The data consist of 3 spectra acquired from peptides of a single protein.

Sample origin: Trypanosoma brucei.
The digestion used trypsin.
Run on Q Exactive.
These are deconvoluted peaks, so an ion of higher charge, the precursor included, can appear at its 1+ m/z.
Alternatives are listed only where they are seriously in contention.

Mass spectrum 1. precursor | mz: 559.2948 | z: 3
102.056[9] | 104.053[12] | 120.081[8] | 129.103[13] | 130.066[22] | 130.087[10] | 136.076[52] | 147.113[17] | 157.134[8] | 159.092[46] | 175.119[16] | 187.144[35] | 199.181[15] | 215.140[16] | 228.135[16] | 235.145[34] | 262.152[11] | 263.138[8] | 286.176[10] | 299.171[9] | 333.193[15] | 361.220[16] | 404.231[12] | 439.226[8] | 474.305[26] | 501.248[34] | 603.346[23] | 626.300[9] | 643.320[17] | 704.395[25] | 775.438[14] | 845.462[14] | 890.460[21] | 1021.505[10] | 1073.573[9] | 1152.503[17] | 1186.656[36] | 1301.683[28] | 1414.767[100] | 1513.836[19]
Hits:
1. TLALNAAMDATELVSR, probability 99%
Annotated peaks: y1 = 175.119, y2 = 262.152, y3 = 361.220, y4 = 474.305, y5 = 603.346, y6 = 704.395, y7 = 775.438, y8 = 890.460, y9 = 1021.505, b2 = 215.140, b3 = 286.176, a2 = 187.144, int. ALN = 299.171, imm E = 102.056, imm M = 104.053

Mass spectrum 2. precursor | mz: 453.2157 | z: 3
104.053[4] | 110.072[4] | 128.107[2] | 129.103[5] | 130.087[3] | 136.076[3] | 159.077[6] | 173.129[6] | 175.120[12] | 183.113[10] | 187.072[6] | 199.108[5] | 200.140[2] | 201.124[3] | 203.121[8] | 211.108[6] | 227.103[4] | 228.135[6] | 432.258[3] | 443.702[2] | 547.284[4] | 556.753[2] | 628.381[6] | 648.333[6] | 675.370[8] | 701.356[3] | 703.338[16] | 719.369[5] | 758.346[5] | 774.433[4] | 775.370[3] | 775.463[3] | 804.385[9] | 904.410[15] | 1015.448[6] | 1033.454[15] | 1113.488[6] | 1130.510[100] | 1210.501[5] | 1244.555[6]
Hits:
1. LNPEEEEEGRR, probability 99%
Annotated peaks: y1 = 175.120, y6 = 775.370, y7 = 904.410, y8 = 1033.454, y9 = 1130.510, y10 = 1244.555, b2 = 228.135, y6-NH3 = 758.346, y7-H2O^2 = 443.702, y8-H2O = 1015.448, y9-NH3 = 1113.488, y9-H2O^2 = 556.753, b2-NH3 = 211.108, a2 = 200.140, int. EG-CO = 159.077, int. EG = 187.072, int. PE-CO = 199.108, int. PE = 227.103

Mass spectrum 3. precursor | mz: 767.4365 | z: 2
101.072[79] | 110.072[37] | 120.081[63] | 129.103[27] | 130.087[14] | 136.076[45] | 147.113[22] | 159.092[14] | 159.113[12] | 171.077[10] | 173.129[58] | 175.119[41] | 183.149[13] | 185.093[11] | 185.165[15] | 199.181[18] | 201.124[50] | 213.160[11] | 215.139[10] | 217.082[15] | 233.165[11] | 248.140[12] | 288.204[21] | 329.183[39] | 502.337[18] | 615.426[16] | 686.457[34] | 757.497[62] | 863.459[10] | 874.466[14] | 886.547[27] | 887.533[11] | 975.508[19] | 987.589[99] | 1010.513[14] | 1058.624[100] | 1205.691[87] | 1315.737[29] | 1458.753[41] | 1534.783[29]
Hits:
1. SLQFATEAAITIIR, probability 99%
Annotated peaks: y1 = 175.119, y2 = 288.204, y4 = 502.337, y5 = 615.426, y6 = 686.457, y7 = 757.497, y8 = 886.547, y9 = 987.589, y10 = 1058.624, y11 = 1205.691, b2 = 201.124, b3 = 329.183, y12-H2O = 1315.737, a2 = 173.129, int. IT = 215.139, imm Q = 101.072, imm F = 120.081

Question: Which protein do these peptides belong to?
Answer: T-complex protein 1 subunit alpha (Tb11.01.8510, Q381B0).

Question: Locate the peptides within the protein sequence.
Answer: TLALNAAMDATELVSR (408-423), SLQFATEAAITIIR (475-488), LNPEEEEEGRR (495-505).

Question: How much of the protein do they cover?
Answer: Of 505 residues, they cover 41 (8%).